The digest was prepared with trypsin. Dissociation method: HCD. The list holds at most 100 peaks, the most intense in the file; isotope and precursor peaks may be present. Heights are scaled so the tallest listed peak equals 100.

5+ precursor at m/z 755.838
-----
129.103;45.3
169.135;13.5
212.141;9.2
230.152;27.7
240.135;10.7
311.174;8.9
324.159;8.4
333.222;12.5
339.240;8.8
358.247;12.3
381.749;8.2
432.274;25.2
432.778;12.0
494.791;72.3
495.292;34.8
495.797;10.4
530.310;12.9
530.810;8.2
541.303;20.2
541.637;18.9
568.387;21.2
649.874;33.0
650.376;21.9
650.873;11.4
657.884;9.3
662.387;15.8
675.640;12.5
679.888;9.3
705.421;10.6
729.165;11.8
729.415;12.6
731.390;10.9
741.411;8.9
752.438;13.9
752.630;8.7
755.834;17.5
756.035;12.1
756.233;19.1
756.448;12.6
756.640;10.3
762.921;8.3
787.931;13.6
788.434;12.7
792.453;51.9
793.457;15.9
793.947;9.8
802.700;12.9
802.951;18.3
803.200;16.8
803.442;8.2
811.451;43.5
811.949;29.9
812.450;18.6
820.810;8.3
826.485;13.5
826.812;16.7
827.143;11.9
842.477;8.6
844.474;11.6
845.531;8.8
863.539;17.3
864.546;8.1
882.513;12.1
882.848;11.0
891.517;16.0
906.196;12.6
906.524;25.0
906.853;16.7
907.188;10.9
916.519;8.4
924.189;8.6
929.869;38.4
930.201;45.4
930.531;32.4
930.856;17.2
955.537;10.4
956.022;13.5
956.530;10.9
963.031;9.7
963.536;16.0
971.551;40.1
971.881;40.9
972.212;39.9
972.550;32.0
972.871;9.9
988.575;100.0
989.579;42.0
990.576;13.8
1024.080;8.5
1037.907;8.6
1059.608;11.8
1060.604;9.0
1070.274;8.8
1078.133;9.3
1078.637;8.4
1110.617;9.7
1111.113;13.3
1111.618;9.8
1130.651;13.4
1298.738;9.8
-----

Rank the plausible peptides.
1) TKKPLPPTPEEDQILKKPLPPEPAAAPVSTSELKK [99%]

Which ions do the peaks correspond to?
y9 988.575
y9^2 494.791
y7 792.453
b26^3 isotope 930.201
y1-18 129.103
y16^2 811.451
y9 isotope 989.579
y27^3 isotope 971.881
y27^3 971.551
y27^3 2nd isotope 972.212
b26^3 929.869
y9^2 isotope 495.292
y13^2 649.874
b26^3 2nd isotope 930.531
y27^3 3rd isotope 972.550
y16^2 isotope 811.949
b2 230.152
b8^2 432.274
b25^3 isotope 906.524
y13^2 isotope 650.376
b5 568.387
y16^3 541.303
prec^5 2nd isotope 756.233
y16^3 isotope 541.637
y16^2 2nd isotope 812.450
prec^5 755.834
b8 863.539
b22^3 isotope 826.812
b25^3 2nd isotope 906.853
y8 891.517
y7 isotope 793.457
prec-17^5 752.438
y9 2nd isotope 990.576
b14^2 787.931
b22^3 826.485
y11 1130.651
y10^2 530.310
b14^2 isotope 788.434
b25^3 906.196
b6^2 333.222
b3 358.247
b24^3 882.513
prec^5 isotope 756.035
b8^2 isotope 432.778
b22^3 2nd isotope 827.143
y10 1059.608
b15^2 844.474
y13^2 2nd isotope 650.873
b24^3 isotope 882.848
b25^3 3rd isotope 907.188
b13^2 731.390
int. PAA 240.135
y6 705.421
y9^2 2nd isotope 495.797
y13 1298.738
b2-18 212.141
y10 isotope 1060.604
int. PAAA 311.174
int. KPL 339.240
b8-18 845.531
int. PPE 324.159
y18^2 916.519
y15^2 762.921
b7^2 381.749
y10^2 isotope 530.810
b8 isotope 864.546

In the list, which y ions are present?
y6, y7, y8, y9, y10, y11, y13, y15, y16, y18 and y27.